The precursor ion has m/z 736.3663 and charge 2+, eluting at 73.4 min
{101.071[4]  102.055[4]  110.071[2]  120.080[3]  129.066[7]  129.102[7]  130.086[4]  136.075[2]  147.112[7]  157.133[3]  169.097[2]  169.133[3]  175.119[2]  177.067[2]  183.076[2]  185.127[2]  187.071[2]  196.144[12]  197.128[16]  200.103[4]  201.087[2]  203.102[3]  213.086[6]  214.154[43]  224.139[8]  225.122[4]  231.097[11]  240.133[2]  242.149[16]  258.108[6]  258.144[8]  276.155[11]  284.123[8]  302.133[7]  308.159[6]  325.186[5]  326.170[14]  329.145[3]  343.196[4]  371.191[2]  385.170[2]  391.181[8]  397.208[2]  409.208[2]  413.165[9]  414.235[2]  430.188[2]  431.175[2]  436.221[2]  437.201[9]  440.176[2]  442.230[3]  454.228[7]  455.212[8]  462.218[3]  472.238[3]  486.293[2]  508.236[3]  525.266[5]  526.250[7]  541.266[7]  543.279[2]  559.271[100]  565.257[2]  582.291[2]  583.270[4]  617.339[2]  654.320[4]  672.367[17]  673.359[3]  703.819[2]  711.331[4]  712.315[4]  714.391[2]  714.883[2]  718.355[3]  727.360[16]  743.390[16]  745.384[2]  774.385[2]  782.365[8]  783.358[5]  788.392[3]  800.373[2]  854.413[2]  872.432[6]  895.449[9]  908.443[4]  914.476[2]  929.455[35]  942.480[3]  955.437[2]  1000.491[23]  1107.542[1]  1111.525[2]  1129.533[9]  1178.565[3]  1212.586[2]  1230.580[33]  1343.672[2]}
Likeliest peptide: QITEAGEALPADEK
Estimated confidence: 0.99
Precursor mass error: -1.5 ppm; Backbone bonds with an ion: 13 of 13; Taxon: Vibrio cholerae; Precursor neutral mass: 1470.718 Da; Residues whose order the peaks leave open: none
Interpreted peaks:
101.071	a1
102.055	E immonium
129.066	int(AG)
129.102	y1-H2O
130.086	y1-NH3
147.112	y1
157.133	int(AL-CO)
169.097	int(PA)
183.076	int(EA-H2O)
185.127	int(AL)
187.071	int(GE)
201.087	int(EA)
203.102	int(TE-CO)
213.086	int(TE-H2O)
214.154	a2
224.139	b2-H2O
225.122	b2-NH3
231.097	int(TE)
242.149	b2
258.108	int(EAG)
258.144	y2-H2O
276.155	y2
284.123	int(PAD)
302.133	int(TEA)
325.186	b3-H2O
326.170	b3-NH3
329.145	int(AGEA)
343.196	b3
371.191	int(GEAL)
391.181	y3
397.208	int(LPAD)
413.165	int(PADE)
454.228	b4-H2O
455.212	b4-NH3
462.218	y4
472.238	b4
525.266	b5-H2O
526.250	b5-NH3
543.279	b5
559.271	y5
582.291	b6-H2O
583.270	b6-NH3
711.331	b7-H2O
712.315	b7-NH3
727.360	precursor-H2O^2
743.390	y7
782.365	b8-H2O
800.373	b8
872.432	y8
895.449	b9-H2O
929.455	y9
1000.491	y10
1111.525	y11-H2O
1129.533	y11
1178.565	b12-H2O
1230.580	y12
1343.672	y13

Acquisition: Origin (species): Vibrio cholerae O1 biovar El Tor str. N16961. Recorded for this sample: material: cell lysate immunoprecipitate; genotype: wild type with SPA-tagged vcdP over-expression plasmid; treatment: anti-FLAG pull-down; medium: LB; time: mid-log phase. The proteins underwent trypsin digestion. Instrument: Q Exactive Plus, HCD.